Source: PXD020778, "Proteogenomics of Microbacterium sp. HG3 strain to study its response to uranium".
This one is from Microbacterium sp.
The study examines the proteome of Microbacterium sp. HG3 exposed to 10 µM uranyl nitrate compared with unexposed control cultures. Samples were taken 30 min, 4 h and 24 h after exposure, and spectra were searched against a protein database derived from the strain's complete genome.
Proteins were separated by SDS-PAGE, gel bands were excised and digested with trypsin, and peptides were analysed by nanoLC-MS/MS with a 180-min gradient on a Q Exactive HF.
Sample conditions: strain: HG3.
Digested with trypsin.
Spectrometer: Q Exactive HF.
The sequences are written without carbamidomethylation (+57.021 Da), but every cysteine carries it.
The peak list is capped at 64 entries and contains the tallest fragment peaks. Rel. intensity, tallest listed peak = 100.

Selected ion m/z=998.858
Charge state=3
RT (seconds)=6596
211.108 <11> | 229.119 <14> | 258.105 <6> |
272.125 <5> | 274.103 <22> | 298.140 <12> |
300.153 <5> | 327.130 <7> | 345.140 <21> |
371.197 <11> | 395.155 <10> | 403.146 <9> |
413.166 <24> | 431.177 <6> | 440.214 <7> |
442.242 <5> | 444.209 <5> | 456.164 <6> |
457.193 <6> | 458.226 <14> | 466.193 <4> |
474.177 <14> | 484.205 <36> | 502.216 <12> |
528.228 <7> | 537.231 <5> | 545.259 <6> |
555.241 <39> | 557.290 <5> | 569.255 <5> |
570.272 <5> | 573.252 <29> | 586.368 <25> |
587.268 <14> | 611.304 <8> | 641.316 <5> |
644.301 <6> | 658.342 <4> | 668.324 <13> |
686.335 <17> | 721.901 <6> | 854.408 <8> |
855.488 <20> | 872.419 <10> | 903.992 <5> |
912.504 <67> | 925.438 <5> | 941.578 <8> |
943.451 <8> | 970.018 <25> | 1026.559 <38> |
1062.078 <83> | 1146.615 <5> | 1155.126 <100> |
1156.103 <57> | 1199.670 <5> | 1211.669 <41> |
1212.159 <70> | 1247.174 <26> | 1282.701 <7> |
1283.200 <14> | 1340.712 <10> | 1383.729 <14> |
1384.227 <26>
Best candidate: EVSDAALWALDNPGISREELLEGLIQR [confident]
Modified residues: none
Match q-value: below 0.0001
Peak labels:
y5 586.37
y8 941.58
y10 1199.67
y12++ 721.90
y15++ 855.49
y16++ 912.50
y17++ 970.02
y18++ 1026.56
y19++ 1062.08
y20++ 1155.13
y21++ 1211.67
y22++ 1247.17
y23++ 1282.70
y25++ 1383.73
b2 229.12
b4 431.18
b5 502.22
b6 573.25
b7 686.34
b8 872.42
b9 943.45
y16-NH3++ 903.99
y20-NH3++ 1146.62
b2-H2O 211.11
b3-H2O 298.14
b4-H2O 413.17
b5-H2O 484.21
b6-H2O 555.24
b7-H2O 668.32
b8-H2O 854.41
b9-H2O 925.44
a6 545.26
a7 658.34
int(SDA) 274.10
int(ALD) 300.15
int(DNP) 327.13
int(SDAA) 345.14
int(LDNP) 440.21
int(AALW) 442.24
y23++ isotope 1283.20
y25++ isotope 1384.23